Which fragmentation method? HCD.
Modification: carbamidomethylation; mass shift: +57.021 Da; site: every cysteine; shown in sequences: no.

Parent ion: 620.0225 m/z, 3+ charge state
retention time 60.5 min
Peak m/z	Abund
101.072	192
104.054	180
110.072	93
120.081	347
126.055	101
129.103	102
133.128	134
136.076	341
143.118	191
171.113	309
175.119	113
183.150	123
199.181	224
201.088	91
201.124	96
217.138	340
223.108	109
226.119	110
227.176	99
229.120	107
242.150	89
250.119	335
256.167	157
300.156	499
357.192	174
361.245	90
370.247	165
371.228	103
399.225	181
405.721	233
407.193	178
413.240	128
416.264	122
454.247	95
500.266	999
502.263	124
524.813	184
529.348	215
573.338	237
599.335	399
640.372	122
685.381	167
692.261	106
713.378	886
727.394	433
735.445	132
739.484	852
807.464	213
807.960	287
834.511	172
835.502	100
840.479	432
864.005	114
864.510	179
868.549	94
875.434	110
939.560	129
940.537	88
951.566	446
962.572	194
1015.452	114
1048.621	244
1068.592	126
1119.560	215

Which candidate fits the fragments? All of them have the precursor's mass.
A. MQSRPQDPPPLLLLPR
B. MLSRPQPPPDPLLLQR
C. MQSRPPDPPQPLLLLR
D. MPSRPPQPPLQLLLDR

Option B: MLSRPQPPPDPLLLQR. Matching the b and y ions to the spectrum gives 2 for A, 16 for B, 2 for C and 2 for D.

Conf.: 0.99
Annotation: 175.12 is y1+ | 416.26 is y3+ | 529.35 is y4+ | 739.48 is y6+ | 370.25 is y6++ | 951.57 is y8+ | 1048.62 is y9+ | 524.81 is y9++ | 573.34 is y10++ | 807.46 is y14++ | 864.01 is y15++ | 713.38 is b6+ | 357.19 is b6++ | 405.72 is b7++ | 454.25 is b8++ | 1119.56 is b10+ | 217.14 is a2+ | 685.38 is a6+ | 407.19 is PPPD internal | 101.07 is immonium Q | 104.05 is immonium M | 807.96 is y14++ isotope | 864.51 is y15++ isotope